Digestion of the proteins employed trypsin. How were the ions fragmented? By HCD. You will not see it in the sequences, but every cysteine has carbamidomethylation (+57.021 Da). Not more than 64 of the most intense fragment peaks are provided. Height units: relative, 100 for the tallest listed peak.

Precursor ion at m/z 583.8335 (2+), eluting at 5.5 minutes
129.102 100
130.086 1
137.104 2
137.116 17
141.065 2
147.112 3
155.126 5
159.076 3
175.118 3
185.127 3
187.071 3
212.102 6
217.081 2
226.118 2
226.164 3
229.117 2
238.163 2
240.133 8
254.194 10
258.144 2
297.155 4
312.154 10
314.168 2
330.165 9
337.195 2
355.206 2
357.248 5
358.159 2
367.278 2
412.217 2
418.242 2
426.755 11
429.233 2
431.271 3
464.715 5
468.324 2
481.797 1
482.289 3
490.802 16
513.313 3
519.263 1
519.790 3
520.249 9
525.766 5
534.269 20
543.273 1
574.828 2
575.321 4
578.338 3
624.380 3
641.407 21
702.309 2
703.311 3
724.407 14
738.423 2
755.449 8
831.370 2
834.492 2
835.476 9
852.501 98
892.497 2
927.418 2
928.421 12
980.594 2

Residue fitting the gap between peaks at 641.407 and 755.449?
Gap of 114.042 observed, consistent with residue mass 114.043 for asparagine (N).

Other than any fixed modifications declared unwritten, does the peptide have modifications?
No.

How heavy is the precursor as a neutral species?
1165.652 Da, found by subtracting 1.00728 from the m/z and multiplying the difference by 2.

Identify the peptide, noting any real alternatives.
GEKPNPLRQK
Estimated confidence: very high, 99%

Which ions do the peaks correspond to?
y1-H2O: 129.102
y7: 852.501
y5: 641.407
y8²⁺: 490.802
y7²⁺: 426.755
y7-NH3: 835.476
y6: 755.449
int. PN: 212.102
b3-H2O: 297.155
p-NH3²⁺: 575.321
a2: 159.076
int. PNPLR: 578.338
y5-NH3: 624.380
b2: 187.071
y1: 147.112
y8-NH3²⁺: 482.289
y3: 431.271
y8: 980.594
y6-NH3: 738.423
y2-NH3: 258.144
y7-NH3²⁺: 418.242
b4: 412.217
b8: 892.497
p-H2O²⁺: 574.828
y1-NH3: 130.086